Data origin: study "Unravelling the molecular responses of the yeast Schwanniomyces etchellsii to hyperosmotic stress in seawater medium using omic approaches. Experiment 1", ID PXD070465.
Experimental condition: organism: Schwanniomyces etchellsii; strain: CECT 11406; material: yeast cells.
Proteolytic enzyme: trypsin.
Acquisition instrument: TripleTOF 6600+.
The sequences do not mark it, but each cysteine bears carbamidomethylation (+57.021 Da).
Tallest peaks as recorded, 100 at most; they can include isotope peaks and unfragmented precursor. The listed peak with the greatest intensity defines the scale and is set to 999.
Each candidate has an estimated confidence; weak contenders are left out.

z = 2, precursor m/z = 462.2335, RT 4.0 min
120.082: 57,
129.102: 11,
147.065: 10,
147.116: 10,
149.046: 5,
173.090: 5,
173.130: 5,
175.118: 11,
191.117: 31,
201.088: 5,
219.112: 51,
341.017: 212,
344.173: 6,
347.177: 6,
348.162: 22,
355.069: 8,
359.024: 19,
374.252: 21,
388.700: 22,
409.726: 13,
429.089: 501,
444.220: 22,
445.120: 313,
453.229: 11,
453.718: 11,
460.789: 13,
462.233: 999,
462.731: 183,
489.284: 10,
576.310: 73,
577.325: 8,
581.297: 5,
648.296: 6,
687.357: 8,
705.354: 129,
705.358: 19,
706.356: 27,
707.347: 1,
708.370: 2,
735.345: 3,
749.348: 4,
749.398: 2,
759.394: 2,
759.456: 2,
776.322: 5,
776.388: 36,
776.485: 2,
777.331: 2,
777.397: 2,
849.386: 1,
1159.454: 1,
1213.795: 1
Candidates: {"FAESDKAR": 0.99}
Chemical formula: C39H62N12O14; Calculated mass: 922.4508 Da; Bond coverage: 6 of 7; Observed mass: 922.452 Da
Assignments:
120.08 imm F
175.12 y1
191.12 a2
219.11 b2
344.17 y6-H2O^2
348.16 b3
374.25 y3
388.70 y7^2
453.23 precursor-H2O^2
453.72 precursor-NH3^2
462.23 precursor^2
462.73 precursor^2 13C
489.28 y4
576.31 y5
705.35 y6
706.36 y6 13C
749.35 b7
776.39 y7
777.40 y7 13C